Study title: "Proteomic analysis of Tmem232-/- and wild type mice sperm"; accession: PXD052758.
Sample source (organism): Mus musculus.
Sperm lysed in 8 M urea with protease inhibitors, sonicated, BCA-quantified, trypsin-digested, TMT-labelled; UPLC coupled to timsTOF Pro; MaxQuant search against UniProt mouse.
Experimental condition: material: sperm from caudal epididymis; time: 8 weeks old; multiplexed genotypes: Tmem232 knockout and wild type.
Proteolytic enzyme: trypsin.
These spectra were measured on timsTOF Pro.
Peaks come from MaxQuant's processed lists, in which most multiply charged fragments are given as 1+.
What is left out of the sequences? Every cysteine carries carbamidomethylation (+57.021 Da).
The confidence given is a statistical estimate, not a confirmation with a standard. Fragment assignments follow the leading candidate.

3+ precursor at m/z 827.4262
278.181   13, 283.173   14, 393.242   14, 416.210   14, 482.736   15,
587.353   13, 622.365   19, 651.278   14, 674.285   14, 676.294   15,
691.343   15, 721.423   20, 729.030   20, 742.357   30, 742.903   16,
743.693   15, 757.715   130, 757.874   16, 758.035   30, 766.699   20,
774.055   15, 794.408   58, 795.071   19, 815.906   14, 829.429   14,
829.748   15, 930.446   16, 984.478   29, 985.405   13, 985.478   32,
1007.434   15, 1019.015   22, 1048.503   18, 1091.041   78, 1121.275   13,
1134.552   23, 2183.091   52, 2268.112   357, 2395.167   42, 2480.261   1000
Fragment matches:
y4: 416.210
y14^2+: 757.874
y20^3+: 729.030
y21 +T[Dehydrated]: 2268.112
y21^2+: 1134.552
b4: 393.242
b6 +TQ: 622.365
b7 +V: 721.423
y3-H2O: 283.173
y18-NH3^2+: 985.478
b3-H2O: 278.181
p: 2480.261
Sequences that fit:
#1 VLT[Dehydrated]PTQVMNRPSSISWDGLDPGK, 0.30
#2 VLTPT[Dehydrated]QVMNRPSSISWDGLDPGK, 0.05
Same sequence; the site is what is uncertain.